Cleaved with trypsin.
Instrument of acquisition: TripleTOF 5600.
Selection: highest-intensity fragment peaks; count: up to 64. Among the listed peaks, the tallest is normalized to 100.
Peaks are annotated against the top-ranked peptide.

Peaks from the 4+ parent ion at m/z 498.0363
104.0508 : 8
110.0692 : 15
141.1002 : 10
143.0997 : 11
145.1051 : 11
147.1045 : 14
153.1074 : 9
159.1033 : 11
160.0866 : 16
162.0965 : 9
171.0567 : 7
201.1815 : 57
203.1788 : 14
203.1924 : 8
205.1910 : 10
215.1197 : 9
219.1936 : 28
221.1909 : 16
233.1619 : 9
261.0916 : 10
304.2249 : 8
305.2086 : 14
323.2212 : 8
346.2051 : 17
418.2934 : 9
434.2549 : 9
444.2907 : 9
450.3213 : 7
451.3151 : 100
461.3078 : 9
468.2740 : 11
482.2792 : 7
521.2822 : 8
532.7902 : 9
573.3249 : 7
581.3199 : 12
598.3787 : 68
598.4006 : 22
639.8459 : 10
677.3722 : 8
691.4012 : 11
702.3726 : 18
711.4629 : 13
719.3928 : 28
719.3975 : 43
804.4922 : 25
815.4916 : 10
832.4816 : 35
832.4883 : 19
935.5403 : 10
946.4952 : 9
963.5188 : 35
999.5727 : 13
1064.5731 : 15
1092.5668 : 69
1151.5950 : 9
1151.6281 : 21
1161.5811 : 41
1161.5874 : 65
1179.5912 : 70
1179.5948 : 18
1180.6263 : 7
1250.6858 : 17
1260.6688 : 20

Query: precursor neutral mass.
It is 1988.116 Da, since (m/z − 1.00728) × 4 gives that value.

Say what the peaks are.
y1: 451.3151
y2: 598.3787
y3: 711.4629
b1: 461.3078
b3: 719.3975
b4: 832.4816
b5: 963.5188
b6: 1092.5668
b7: 1179.5948
b8(2+): 639.8459
b2-17: 573.3249
b3-17: 702.3726
b5-17: 946.4952
b7-18: 1161.5874
b8-18: 1260.6688
a3: 691.4012
a6: 1064.5731
a7: 1151.5950
ME internal: 261.0916
M immonium: 104.0508

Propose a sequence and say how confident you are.
(itraq8)-REEIMESVLFK(itraq8) [99%]

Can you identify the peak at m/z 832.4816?
What appears at m/z 832.4816 is b4, namely the first 4 residues (REEI), charge 1+.

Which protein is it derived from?
Ataxin-2 (Atxn2, O70305), residues 291 to 301.